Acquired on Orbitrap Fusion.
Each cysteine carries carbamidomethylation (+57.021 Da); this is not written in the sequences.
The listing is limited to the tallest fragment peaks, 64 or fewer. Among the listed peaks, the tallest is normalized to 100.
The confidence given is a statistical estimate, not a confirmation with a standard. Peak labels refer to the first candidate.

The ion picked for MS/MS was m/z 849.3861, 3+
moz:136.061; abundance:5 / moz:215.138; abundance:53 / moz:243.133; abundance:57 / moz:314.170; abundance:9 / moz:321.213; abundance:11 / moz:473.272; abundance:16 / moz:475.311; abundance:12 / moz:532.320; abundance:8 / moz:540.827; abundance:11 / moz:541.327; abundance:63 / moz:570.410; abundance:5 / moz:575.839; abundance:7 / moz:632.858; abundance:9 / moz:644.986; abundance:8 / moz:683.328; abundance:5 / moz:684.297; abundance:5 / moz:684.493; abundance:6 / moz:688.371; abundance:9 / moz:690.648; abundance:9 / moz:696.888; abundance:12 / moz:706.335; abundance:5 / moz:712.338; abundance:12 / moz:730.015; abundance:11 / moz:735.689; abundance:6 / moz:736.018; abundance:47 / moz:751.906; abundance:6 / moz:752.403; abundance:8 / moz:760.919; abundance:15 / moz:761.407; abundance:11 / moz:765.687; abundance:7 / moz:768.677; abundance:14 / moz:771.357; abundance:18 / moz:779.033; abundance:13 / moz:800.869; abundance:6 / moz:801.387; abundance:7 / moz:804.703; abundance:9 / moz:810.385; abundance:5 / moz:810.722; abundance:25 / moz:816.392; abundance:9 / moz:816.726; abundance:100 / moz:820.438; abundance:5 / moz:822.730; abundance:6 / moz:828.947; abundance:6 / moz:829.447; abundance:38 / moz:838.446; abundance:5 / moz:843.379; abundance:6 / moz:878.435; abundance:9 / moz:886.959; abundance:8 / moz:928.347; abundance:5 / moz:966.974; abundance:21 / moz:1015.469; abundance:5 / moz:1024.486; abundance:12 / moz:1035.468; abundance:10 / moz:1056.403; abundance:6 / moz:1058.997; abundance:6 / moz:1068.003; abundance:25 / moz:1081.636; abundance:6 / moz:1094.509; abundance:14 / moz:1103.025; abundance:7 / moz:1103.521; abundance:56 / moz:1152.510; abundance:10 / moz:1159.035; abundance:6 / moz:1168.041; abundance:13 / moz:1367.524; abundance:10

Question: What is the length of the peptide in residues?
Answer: Length: 21 residues.

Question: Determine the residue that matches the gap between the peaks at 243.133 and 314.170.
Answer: The gap is 71.037, which matches alanine (A), residue mass 71.037.

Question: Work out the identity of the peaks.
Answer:
y4	475.311
y5²⁺ +R[+10.0083]	321.213
y9	1081.636
y9²⁺	541.327
y14²⁺	878.435
y19²⁺	1152.510
y19³⁺	768.677
b2 +LE	243.133
b3 +A	314.170
b8	928.347
b9 +Q	1056.403
y9-H2O²⁺	532.320
y10-H3PO4²⁺	575.839
y11-H3PO4²⁺	632.858
y12-H3PO4²⁺	696.888
y13-H3PO4²⁺	760.919
y13-NH3²⁺	801.387
y14-H3PO4²⁺	829.447
y15-H3PO4²⁺	886.959
y16-H3PO4²⁺	966.974
y17-H3PO4²⁺	1024.486
y18-H3PO4²⁺	1068.003
y19-H3PO4²⁺	1103.521
y20-H3PO4²⁺	1168.041
b12-H3PO4	1367.524
a2	215.138
precursor-H3PO4³⁺	816.726
precursor-H2O³⁺	843.379

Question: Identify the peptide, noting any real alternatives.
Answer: LEASDCDHQQNS[+79.9663]PTLER[+10.0083]PGR[+10.0083]K[+8.0142]
Posterior probability: 0.98
Other candidates: -